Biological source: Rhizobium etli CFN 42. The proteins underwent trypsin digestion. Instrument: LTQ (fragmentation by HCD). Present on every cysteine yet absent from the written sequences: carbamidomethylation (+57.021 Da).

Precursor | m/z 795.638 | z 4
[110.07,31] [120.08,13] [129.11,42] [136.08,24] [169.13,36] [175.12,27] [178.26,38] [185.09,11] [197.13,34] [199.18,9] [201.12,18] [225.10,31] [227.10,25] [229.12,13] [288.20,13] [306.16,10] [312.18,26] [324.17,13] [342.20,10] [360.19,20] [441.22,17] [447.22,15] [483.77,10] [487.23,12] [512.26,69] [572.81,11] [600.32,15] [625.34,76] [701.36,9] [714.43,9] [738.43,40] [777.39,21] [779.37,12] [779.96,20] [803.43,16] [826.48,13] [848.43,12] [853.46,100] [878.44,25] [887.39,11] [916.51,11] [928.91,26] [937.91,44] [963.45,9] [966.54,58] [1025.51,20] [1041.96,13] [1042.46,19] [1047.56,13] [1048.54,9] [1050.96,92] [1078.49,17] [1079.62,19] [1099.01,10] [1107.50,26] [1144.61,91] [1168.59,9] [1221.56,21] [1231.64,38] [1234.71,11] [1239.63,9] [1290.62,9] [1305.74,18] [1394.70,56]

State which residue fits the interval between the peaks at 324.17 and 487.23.
Gap: 163.06 | Match: tyrosine (Y) | Residue mass: 163.06

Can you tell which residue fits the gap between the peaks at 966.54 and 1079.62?
The two peaks differ by 113.08; this matches leucine or isoleucine (L/I), residue mass 113.08.

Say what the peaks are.
853.46 [y_7]; 1050.96 [b_18^2]; 625.34 [y_5]; 512.26 [y_4]; 966.54 [y_8]; 937.91 [b_16^2]; 738.43 [y_6]; 110.07 [immonium H]; 225.10 [b_2]; 175.12 [y_1]; 928.91 [b_16-H2O^2]; 312.18 [y_2]; 1107.50 [b_19^2]; 227.10 [int PE]; 136.08 [immonium Y]; 1221.56 [b_21^2]; 1079.62 [y_9]; 1042.46 [b_18-H2O^2 13C]; 201.12 [int LD-CO]; 441.22 [y_3]; 1078.49 [b_9]; 600.32 [b_5]; 120.08 [immonium F]; 229.12 [int LD]; 324.17 [b_3]; 1041.96 [b_18-H2O^2]; 848.43 [b_7]; 487.23 [b_4]; 887.39 [b_15^2]; 483.77 [y_8^2]; 306.16 [b_3-H2O]; 342.20 [int ILD]; 1290.62 [y_22^2]; 701.36 [b_6]

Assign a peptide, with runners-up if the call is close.
HSVYLTFDDGPHPFCTPEILDILAEHR
Assignment confidence: 0.99
Not ruled out: -